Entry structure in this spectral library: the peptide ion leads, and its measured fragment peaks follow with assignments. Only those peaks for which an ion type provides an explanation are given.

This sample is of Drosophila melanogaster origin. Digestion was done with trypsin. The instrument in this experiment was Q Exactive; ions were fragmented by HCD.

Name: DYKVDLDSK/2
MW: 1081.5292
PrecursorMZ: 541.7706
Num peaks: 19
101.108 33 Imm-K
129.102 999 y1-18
130.086 149 y1-17
136.076 200 Imm-Y
147.113 238 y1
216.134 69 y2-18
234.144 408 y2
251.102 291 a2
349.172 58 y3
394.213 31 y7-17^2+
402.726 61 y7^2+
462.254 75 y4
484.254 31 y8^2+
488.252 31 b4-18
506.260 43 b4
577.281 121 y5
658.343 36 y6-18
676.350 255 y6
804.449 93 y7
How sure: near certain, 99%

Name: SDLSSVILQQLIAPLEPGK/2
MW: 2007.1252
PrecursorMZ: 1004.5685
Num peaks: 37
101.071 30 Imm-Q
129.102 126 y1-18
130.086 59 y1-17
147.113 143 y1
169.097 40 AP internal
173.128 82 LS-28 internal
183.149 38 PL-28 internal
201.123 94 LS internal
204.134 147 y2
211.144 77 PL internal
242.150 35 LQ internal
257.124 38 QQ internal
282.179 30 IAP internal
283.175 36 y3-18
301.187 999 y3
316.149 82 b3
340.186 90 PLE internal
370.207 78 LQQ internal
385.168 45 b4-18
387.222 33 LSSV internal
411.220 34 APLE internal
412.221 139 y4-18
472.201 41 b5-18
490.216 29 b5
571.272 135 b6-18
589.279 86 b6
640.366 471 y6
684.358 70 b7-18
702.366 90 b7
711.404 307 y7
815.441 33 b8
824.479 80 y8
937.562 42 y9
1065.620 41 y10
1193.674 33 y11
1306.759 44 y12
1419.851 34 y13
How sure: near certain, 99%